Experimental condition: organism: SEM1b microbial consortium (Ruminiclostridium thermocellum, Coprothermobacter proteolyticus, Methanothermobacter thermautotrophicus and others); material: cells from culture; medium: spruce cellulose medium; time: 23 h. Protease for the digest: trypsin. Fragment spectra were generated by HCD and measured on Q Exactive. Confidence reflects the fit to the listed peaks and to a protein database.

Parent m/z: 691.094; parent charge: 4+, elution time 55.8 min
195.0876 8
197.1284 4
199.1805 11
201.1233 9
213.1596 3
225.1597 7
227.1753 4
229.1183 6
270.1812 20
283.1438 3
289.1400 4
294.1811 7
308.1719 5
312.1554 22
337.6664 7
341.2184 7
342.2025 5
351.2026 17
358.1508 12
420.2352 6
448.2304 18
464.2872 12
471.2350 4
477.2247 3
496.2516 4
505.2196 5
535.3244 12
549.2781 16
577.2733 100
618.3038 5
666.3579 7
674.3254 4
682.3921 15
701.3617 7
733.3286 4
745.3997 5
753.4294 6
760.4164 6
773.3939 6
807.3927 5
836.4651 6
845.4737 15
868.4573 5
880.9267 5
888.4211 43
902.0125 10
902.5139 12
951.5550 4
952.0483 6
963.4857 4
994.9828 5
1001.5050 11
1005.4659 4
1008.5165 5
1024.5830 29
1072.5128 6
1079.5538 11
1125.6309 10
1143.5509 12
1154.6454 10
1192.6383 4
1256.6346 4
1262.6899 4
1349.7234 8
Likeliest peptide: RGSFEPVDLFYGHIAGM(ox)DAFALGFK (very high)
Mods: oxidation on M17
Chemical formula: C129H185N31O35S
Source protein: Xylose isomerase (xylA2, L7VN56)
Position in protein: 345-369
Organism: Thermoclostridium stercorarium
Peaks accounted for: 577.2733 -> b5, 888.4211 -> b8, 312.1554 -> internal PVD, 448.2304 -> b4, 351.2026 -> y3, 549.2781 -> a5, 682.3921 -> y6, 1143.5509 -> y11, 358.1508 -> internal YGH, 535.3244 -> y5, 464.2872 -> y4, 1079.5538 -> y11-CH4SO, 1001.5050 -> b9, 201.1233 -> internal DL-CO, 195.0876 -> internal GH, 294.1811 -> y2, 337.6664 -> b6++, 773.3939 -> b7, 420.2352 -> a4, 753.4294 -> y7, 1072.5128 -> y10, 229.1183 -> internal DL, 308.1719 -> internal GHI, 807.3927 -> y15++, 745.3997 -> a7, 1008.5165 -> y10-CH4SO, 505.2196 -> internal FYGH, 868.4573 -> y8, 880.9267 -> y16++, 994.9828 -> y18++, 1256.6346 -> y12, 289.1400 -> b5++, 674.3254 -> b6, 471.2350 -> internal YGHI, 1192.6383 -> y12-CH4SO, 197.1284 -> internal PV
Probable co-eluting peptide: VAVLGIGISHTPLISYLYR [z=3] - 270.1812 -> b3, 701.3617 -> y5, 1024.5830 -> y8, 1125.6309 -> y9, 1262.6899 -> y10, 1349.7234 -> y11